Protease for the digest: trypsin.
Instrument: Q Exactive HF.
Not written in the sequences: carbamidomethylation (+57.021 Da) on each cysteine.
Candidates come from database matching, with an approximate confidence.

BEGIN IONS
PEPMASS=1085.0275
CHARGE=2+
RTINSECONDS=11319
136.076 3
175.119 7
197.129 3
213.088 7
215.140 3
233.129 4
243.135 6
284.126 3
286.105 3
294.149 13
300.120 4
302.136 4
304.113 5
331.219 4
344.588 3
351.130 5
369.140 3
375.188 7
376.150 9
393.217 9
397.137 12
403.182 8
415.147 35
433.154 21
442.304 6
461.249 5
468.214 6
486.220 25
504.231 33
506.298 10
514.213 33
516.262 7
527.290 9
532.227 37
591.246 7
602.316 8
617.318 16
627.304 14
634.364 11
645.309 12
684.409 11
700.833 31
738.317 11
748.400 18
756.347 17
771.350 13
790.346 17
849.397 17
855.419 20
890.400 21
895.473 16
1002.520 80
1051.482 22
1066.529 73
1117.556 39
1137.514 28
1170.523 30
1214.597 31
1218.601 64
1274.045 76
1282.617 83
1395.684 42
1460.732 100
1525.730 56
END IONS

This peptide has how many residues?
Length: 19 residues.

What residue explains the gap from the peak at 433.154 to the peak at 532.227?
Observed difference: 99.073. Matching residue: valine (V). Residue mass: 99.068.

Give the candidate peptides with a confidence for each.
ETSDVIELTDGNFNQLVM[Oxidation]K (prob. 99%)

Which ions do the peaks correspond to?
213.088 -> b2-H2O, 284.126 -> int. SDV-H2O, 286.105 -> int. TSD-H2O, 294.149 -> y2, 300.120 -> b3-H2O, 302.136 -> int. SDV, 304.113 -> int. TSD, 393.217 -> y3, 403.182 -> int. TSDV, 415.147 -> b4-H2O, 433.154 -> b4, 442.304 -> y4-CH4SO, 504.231 -> a5, 506.298 -> y4, 514.213 -> b5-H2O, 532.227 -> b5, 617.318 -> a6, 627.304 -> b6-H2O, 634.364 -> y5, 645.309 -> b6, 684.409 -> y6-CH4SO, 748.400 -> y6, 756.347 -> b7-H2O, 895.473 -> y7, 1066.529 -> y9, 1282.617 -> y11, 1395.684 -> y12, 1460.732 -> y13-CH4SO

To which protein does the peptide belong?
protein disulfide-isomerase (TGVEG_249270, A0A125YVQ8, Toxoplasma gondii), residues 286 to 304; it is shared, with other genes numbering 1.

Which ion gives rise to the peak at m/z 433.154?
Ion b4 is the peak at m/z 433.154: the first 4 residues (ETSD), charge 1+.

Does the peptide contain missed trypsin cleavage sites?
Missed cleavages: none.

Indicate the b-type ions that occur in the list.
b4, b5 and b6.